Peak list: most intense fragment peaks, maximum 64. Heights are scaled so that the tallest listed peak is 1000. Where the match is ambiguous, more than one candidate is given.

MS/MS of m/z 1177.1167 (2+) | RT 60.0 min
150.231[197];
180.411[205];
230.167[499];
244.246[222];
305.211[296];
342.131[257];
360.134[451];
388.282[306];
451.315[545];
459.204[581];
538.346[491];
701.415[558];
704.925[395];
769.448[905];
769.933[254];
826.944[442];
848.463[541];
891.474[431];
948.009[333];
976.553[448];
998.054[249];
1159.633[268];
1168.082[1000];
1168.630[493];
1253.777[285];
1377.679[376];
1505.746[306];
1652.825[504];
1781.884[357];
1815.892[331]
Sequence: [+42.0106]-TSEVIEDEK[+304.2071]QFYSK[+304.2071] (firm, 99%)
Mods: acetylation on the N-terminus, a TMTpro tag on K9 and a TMTpro tag on K14
Molecular formula: C93[13C]14H167N19[15N]4O35
Calculated mass: 2352.2346 Da
Error: -6.7 ppm
Bonds covered: 10 of 13
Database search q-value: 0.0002
What each peak is: 451.32 y1 | 538.35 y2 | 701.42 y3 | 848.46 y4 | 976.55 y5 | 769.45 y7(2+) | 826.94 y8(2+) | 891.47 y9(2+) | 948.01 y10(2+) | 360.13 b3 | 459.20 b4 | 1377.68 b9 | 1505.75 b10 | 1652.83 b11 | 1815.89 b12 | 342.13 b3-H2O | 1168.63 p-NH3(2+) | 305.21 intact tag

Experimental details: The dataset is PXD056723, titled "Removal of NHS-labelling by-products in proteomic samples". The study's record names Homo sapiens and Bos taurus. Cleaved with trypsin. The fragmentation method was HCD, and the measurements were made on Orbitrap Ascend.